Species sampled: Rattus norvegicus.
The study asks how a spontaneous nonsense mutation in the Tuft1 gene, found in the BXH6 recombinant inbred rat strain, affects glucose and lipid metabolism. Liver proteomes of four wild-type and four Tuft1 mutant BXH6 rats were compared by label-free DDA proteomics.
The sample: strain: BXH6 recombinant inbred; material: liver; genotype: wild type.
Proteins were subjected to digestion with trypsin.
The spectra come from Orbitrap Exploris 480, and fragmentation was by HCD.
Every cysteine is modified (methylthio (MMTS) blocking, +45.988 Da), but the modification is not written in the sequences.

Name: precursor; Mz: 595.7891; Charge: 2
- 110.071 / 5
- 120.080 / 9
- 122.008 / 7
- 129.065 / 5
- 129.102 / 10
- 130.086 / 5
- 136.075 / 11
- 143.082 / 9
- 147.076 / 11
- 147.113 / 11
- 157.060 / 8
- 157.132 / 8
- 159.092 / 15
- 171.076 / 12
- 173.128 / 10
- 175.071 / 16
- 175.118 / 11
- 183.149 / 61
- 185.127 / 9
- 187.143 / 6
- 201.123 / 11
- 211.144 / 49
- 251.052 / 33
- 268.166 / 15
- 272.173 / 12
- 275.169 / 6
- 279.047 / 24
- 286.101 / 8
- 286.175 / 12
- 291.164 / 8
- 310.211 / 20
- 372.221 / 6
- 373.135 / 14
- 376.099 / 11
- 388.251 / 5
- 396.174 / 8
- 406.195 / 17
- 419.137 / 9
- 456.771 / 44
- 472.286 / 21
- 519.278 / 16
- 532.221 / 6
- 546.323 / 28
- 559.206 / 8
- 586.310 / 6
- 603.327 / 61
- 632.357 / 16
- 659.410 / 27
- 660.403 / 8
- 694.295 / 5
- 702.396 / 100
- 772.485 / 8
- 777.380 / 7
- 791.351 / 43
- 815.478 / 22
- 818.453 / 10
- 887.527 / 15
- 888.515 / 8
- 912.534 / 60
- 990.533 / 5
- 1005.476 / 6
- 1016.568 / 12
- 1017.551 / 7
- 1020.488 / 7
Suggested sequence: CEPIVMTVPR [99%]
Elemental formula: C50H87N13O14S3; Precursor mass error: -1.8 ppm; Cleavages seen: 7 of 9; Observed mass: 1189.564 Da
Fragment assignments: y6 (702.396); y5 (603.327); y8 (912.534); y8(2+) (456.771); a2 (251.052); b2 (279.047); y7 (815.478); y4 (472.286); int(PIV) (310.211); y2 (272.173); b3 (376.099); y1 (175.118); a1 (122.008)
Probable co-eluting peptide: SSEDLLSALQK (2+, m/z 595.82): y1 (147.113); b2 (175.071); y2 (275.169); b4 (419.137); b5 (532.221); y5 (546.323); y6 (659.410); y9 (1016.568)